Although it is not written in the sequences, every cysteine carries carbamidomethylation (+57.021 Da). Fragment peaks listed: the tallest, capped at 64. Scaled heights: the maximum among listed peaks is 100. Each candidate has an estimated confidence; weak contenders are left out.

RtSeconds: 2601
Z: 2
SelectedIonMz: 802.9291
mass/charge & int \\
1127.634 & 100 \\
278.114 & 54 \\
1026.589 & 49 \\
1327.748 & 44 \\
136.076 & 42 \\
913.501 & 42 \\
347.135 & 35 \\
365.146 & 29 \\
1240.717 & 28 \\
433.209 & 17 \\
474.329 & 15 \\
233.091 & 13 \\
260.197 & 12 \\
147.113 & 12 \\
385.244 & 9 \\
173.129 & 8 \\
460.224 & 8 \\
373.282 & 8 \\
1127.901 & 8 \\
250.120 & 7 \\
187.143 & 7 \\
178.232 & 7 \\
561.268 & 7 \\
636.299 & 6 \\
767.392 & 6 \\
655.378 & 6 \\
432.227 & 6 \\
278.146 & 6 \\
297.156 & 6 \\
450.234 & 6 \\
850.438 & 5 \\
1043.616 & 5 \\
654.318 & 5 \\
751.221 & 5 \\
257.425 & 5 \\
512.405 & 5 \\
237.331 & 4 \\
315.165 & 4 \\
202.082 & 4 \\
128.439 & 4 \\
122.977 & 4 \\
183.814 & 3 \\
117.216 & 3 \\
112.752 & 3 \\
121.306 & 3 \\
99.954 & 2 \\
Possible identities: {"YNSLTIN[Ammonia-loss]NDITLLK": "35%", "YNSLTINN[Ammonia-loss]DITLLK": "35%"}
Peak identities, taking the likeliest candidate: 147.113 -> y1, 260.197 -> y2, 373.282 -> y3, 474.329 -> y4, 913.501 -> y8, 1026.589 -> y9, 1127.634 -> y10, 1240.717 -> y11, 1327.748 -> y12, 278.114 -> b2, 365.146 -> b3, 655.378 -> y12-H2O 2+, 347.135 -> b3-H2O, 460.224 -> b4-H2O, 561.268 -> b5-H2O, 250.120 -> a2, 202.082 -> internal NS, 297.156 -> internal NSL-H2O, 315.165 -> internal NSL, 136.076 -> imm. Y

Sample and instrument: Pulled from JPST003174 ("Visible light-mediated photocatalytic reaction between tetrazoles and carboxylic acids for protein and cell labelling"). Proteins were digested with trypsin. Fragmentation | HCD.